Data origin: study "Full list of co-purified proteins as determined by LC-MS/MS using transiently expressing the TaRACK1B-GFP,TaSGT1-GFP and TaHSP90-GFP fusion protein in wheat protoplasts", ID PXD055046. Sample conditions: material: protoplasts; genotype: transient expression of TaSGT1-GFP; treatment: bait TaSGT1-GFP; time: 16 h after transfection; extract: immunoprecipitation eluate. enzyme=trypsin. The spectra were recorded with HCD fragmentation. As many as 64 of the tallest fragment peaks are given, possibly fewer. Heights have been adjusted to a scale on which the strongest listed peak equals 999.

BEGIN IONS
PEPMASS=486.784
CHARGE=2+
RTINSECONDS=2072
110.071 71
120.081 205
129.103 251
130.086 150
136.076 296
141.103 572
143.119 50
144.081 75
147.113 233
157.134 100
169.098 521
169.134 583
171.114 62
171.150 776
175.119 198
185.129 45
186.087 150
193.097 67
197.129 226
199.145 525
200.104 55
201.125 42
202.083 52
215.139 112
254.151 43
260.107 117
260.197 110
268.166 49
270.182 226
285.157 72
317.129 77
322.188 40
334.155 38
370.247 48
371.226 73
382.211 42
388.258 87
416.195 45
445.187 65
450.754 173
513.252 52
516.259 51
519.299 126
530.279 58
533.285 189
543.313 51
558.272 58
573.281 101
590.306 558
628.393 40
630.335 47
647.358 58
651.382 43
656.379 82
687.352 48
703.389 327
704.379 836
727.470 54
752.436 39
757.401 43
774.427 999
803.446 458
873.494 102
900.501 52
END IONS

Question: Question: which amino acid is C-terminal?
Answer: It is arginine (R).

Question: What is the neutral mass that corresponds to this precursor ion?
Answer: 971.553 Da. Working: subtract the proton mass 1.00728 from the m/z, then multiply by 2.

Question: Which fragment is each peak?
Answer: 175.119: y1+, 322.188: y2+, 533.285: y4+, 590.306: y5+, 703.389: y6+, 774.427: y7+, 873.494: y8+, 199.145: b2+, 270.182: b3+, 651.382: b7+, 516.259: y4-NH3+, 573.281: y5-NH3+, 757.401: y7-NH3+, 171.150: a2+, 268.166: LGP internal, 382.211: LGPN internal, 416.195: GPNF internal, 120.081: Imm-F

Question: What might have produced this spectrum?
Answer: VVALGPNFR
Estimated probability: 0.99

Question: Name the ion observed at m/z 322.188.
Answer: Ion y2+ is the peak at m/z 322.188: the last 2 residues (FR), charge 1+.